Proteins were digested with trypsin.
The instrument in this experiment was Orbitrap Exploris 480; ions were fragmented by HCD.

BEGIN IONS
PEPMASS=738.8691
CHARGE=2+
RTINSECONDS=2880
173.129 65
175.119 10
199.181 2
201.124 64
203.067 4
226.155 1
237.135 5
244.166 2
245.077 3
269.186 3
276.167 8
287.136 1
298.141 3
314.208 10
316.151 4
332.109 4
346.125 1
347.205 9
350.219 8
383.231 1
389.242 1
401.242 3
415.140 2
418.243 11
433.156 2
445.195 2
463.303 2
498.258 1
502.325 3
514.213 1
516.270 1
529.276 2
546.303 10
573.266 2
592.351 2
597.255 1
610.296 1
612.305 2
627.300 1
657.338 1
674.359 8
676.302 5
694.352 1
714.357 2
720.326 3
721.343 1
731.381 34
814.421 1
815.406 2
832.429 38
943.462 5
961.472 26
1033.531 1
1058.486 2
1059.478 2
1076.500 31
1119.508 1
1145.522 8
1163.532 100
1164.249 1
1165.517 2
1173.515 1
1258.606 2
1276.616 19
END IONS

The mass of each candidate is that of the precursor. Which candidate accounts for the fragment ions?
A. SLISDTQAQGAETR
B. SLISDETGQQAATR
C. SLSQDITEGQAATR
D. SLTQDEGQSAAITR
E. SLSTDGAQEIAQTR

SLISDETGQQAATR, listed as B. How many b and y ions match? 10 for A, 16 for B, 8 for C, 4 for D and 4 for E.

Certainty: 0.99
Explained peaks: 175.119 -> y1; 276.167 -> y2; 347.205 -> y3; 418.243 -> y4; 546.303 -> y5; 674.359 -> y6; 731.381 -> y7; 832.429 -> y8; 961.472 -> y9; 1076.500 -> y10; 1163.532 -> y11; 1276.616 -> y12; 201.124 -> b2; 314.208 -> b3; 401.242 -> b4; 516.270 -> b5; 529.276 -> y5-NH3; 657.338 -> y6-NH3; 714.357 -> y7-NH3; 814.421 -> y8-H2O; 815.406 -> y8-NH3; 943.462 -> y9-H2O; 1058.486 -> y10-H2O; 1145.522 -> y11-H2O; 573.266 -> y11-H2O 2+; 1258.606 -> y12-H2O; 383.231 -> b4-H2O; 498.258 -> b5-H2O; 627.300 -> b6-H2O; 173.129 -> a2; 203.067 -> internal SD; 245.077 -> internal DE; 287.136 -> internal TGQ; 298.141 -> internal ISD-H2O; 316.151 -> internal ISD; 332.109 -> internal SDE; 346.125 -> internal DET; 433.156 -> internal SDET; 445.195 -> internal ISDE